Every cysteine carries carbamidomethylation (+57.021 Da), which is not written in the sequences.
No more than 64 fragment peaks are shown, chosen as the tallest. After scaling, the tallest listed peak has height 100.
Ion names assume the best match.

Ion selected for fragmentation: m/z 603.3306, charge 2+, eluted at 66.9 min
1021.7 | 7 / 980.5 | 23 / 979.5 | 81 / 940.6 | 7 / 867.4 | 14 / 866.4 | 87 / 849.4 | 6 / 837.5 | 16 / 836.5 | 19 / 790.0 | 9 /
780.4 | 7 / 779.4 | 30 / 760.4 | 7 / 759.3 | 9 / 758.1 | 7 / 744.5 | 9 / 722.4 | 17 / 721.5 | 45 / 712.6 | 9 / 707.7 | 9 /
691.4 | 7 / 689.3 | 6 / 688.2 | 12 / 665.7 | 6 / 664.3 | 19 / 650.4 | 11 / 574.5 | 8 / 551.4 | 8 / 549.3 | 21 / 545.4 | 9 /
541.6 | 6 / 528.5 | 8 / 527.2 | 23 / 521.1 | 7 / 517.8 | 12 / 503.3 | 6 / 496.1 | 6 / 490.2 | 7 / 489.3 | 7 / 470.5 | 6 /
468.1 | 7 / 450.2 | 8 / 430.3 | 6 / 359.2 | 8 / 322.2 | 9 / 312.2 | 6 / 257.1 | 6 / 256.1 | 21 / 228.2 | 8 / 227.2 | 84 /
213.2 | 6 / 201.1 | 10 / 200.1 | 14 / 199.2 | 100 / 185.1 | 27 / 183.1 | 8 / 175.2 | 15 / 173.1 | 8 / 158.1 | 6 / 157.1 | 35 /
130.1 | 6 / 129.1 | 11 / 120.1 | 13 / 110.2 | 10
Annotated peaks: y1 = 175.2, y4 = 549.3, y5 = 664.3, y6 = 779.4, y7 = 866.4, y8 = 979.5, b2 = 227.2, y1-H2O = 157.1, y7-NH3 = 849.4, a2 = 199.2, a3 = 312.2, b3-H2O or y2 = 322.2, F immonium = 120.1, y6 isotope = 780.4, y8 isotope = 980.5
Best candidate: ILISDDQVFR (confidence 99%)
Elemental formula: C54H88N14O17 | Calculated monoisotopic mass: 1204.6452 Da | Error: +1.2 ppm | Bond coverage: 6 of 9 | Source protein: Phospholipase D (N4G62_06440, A0ABU5LPM4) | Residues: 327-336 | Measured neutral mass: 1204.647 Da | Stretches of unproven order: Q7-F9

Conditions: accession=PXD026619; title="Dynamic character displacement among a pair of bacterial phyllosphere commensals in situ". Organisms in this study: Rhizobium sp. Leaf68 and Sphingomonas sp. Leaf257. Cleavage enzyme: trypsin. MS/MS on Orbitrap Fusion, fragmentation by HCD. Fragment m/z values are accurate only to about 0.5.